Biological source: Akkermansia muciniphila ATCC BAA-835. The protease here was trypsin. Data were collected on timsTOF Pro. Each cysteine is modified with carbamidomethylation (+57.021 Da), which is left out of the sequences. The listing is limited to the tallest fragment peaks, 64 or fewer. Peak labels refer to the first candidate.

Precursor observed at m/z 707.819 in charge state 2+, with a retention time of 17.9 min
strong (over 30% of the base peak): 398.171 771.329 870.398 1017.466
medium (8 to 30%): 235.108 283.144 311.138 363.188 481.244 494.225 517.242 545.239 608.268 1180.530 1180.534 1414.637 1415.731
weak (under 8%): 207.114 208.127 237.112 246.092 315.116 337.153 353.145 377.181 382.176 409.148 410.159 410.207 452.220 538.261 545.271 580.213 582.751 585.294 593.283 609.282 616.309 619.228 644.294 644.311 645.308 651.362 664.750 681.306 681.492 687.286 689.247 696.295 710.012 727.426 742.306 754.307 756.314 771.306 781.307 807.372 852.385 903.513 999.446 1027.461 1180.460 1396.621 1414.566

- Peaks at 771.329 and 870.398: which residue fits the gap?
  A residue mass of 99.068, that of valine (V), matches the observed gap of 99.069.

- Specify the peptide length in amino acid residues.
  Residues: 11.

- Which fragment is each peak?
  363.19	y(3)
494.23	y(4)
608.27	y(5)
771.33	y(6)
870.40	y(7)
1017.47	y(8)
1180.53	y(9)
235.11	b(2)
398.17	b(3)
545.24	b(4)
644.31	b(5)
807.37	b(6)
754.31	y(6)-NH3
852.39	y(7)-H2O
999.45	y(8)-H2O
207.11	a(2)
517.24	a(4)
616.31	a(5)
1414.64	parent
246.09	internal NM
283.14	internal YF-CO
311.14	internal YF
377.18	internal VYN
382.18	internal AYF
410.21	internal YFV
481.24	internal AYFV

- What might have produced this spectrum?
  YAYFVYNMSEK, confident

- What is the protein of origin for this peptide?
  Uncharacterized protein (Amuc_0476, B2UNU4), residues 258 to 268.